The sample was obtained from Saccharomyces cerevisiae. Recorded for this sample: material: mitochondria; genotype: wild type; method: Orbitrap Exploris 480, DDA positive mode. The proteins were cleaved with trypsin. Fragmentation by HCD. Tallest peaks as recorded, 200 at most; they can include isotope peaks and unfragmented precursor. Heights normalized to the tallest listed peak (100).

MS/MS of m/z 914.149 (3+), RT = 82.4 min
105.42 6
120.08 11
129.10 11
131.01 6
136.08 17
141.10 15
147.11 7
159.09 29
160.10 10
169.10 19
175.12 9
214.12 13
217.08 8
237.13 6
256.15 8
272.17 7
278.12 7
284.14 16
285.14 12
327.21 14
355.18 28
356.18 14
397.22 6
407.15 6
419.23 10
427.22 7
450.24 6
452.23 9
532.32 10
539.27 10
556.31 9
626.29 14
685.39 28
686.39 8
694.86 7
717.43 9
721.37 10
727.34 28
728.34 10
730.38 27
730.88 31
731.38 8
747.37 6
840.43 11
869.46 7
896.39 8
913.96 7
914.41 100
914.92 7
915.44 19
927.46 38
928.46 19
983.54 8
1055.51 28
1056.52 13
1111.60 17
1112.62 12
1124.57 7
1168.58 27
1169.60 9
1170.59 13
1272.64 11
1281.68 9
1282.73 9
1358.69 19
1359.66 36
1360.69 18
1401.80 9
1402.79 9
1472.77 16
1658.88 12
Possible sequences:
1. KPTSASLPSLEYNALLQSLTSSYNR 99%
PTMs: none | Chemical formula: C120H194N32O41 | Calculated mass: 2739.4079 Da | Share of listed intensity explained: 40% | Observed mass: 2739.425 Da | Residues the ladder does not order: K1-T3, S4-L7, P8-S9, L10-E11, Y12-N13, Y23-N24
Explained peaks: 175.12 is y1, 452.23 is y3, 539.27 is y4, 626.29 is y5, 727.34 is y6, 840.43 is y7, 927.46 is y8, 1055.51 is y9, 1168.58 is y10, 1281.68 is y11, 327.21 is b3, 685.39 is b7, 869.46 is b9, 1111.60 is b11, 556.31 is b11++, 694.86 is b13++, 730.38 is b14++, 721.37 is b14-H2O++, 278.12 is YN internal, 427.22 is PSLE internal, 136.08 is imm Y, 686.39 is b7 M+1, 728.34 is y6 M+1, 730.88 is b14++ M+1, 928.46 is y8 M+1, 1056.52 is y9 M+1